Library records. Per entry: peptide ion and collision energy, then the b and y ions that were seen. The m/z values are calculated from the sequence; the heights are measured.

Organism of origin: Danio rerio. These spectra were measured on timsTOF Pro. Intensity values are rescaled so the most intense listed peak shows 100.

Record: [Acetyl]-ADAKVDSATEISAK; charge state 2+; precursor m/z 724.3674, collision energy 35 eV
(218.150 9.4) y2
(229.082 49.0) b2
(300.119 62.3) b3
(305.182 48.1) y3
(418.266 100.0) y4
(428.214 18.9) b4
(527.282 70.8) b5
(547.309 26.4) y5
(642.309 37.7) b6
(648.356 37.7) y6
(719.393 8.5) y7
(729.341 38.7) b7
(800.378 11.3) b8
(806.425 24.5) y8
(901.426 8.5) b9
(921.452 59.4) y9
(1020.521 40.6) y10
(1030.469 19.8) b10
(1143.553 19.8) b11
(1148.616 38.7) y11
(1219.653 8.5) y12
(1334.680 20.8) y13

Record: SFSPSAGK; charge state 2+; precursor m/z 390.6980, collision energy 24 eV
(204.134 9.2) y2
(235.108 24.8) b2
(275.171 59.5) y3
(322.140 12.6) b3
(362.203 59.9) y4
(459.256 92.2) y5
(546.288 100.0) y6
(693.357 11.6) y7

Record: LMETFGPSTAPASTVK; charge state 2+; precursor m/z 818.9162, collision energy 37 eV
(245.132 50.0) b2
(246.181 14.1) y2
(347.229 46.9) y3
(374.174 89.1) b3
(434.261 41.4) y4
(475.222 66.4) b4
(505.298 34.4) y5
(602.351 100.0) y6
(622.291 30.5) b5
(673.388 50.0) y7
(679.312 38.3) b6
(774.436 7.0) y8
(861.468 18.0) y9
(863.397 18.0) b8
(958.520 29.7) y10
(964.444 14.8) b9
(1015.542 7.8) y11
(1162.610 38.3) y12
(1263.658 23.4) y13
(1391.651 14.8) b14

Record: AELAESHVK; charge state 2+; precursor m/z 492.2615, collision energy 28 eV
(314.171 75.3) b3
(383.240 26.0) y3
(470.272 76.7) y4
(599.315 39.7) y5
(670.352 100.0) y6
(783.436 75.3) y7
(837.410 42.5) b8
(912.479 64.4) y8

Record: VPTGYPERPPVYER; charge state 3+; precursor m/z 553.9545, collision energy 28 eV
(380.703 44.0) y6 2+
(467.225 34.0) y3
(518.261 48.0) b5
(571.801 81.0) y9 2+
(653.333 67.0) y10 2+
(681.844 100.0) y11 2+
(732.367 74.0) y12 2+
(743.372 36.0) b13 2+
(744.356 47.0) b7
(760.399 22.0) y6
(780.894 60.0) y13 2+
(900.457 20.0) b8

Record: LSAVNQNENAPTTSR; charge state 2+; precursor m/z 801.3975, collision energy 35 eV
(262.151 5.4) y2
(272.160 21.6) b3
(363.199 62.3) y3
(371.229 16.8) b4
(464.246 24.5) y4
(485.272 25.1) b5
(561.299 100.0) y5
(613.330 5.4) b6
(632.336 16.2) y6
(727.373 7.2) b7
(746.379 14.4) y7
(856.416 5.4) b8
(875.422 12.6) y8
(970.459 15.0) b9
(989.465 27.0) y9
(1041.496 23.4) b10
(1117.523 14.4) y10
(1231.566 13.8) y11

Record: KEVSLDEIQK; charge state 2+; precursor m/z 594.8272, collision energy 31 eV
(258.145 38.5) b2
(275.171 90.4) y2
(357.213 57.8) b3
(388.255 44.6) y3
(444.245 79.5) b4
(517.298 10.8) y4
(557.329 53.0) b5
(632.325 62.6) y5
(672.356 49.4) b6
(745.409 54.2) y6
(801.399 100.0) b7
(832.441 78.3) y7
(914.483 87.9) b8
(931.509 69.9) y8
(1060.552 22.9) y9

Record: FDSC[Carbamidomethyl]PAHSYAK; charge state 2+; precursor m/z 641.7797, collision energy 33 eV
(263.103 26.7) b2
(350.135 36.0) b3
(381.213 14.0) y3
(468.245 47.3) y4
(510.165 13.3) b4
(605.304 12.7) y5
(607.218 14.7) b5
(676.341 21.3) y6
(773.394 100.0) y7
(815.314 34.7) b7
(902.346 6.0) b8
(933.425 16.0) y8
(1020.457 12.7) y9
(1135.484 13.3) y10
(1136.447 6.0) b10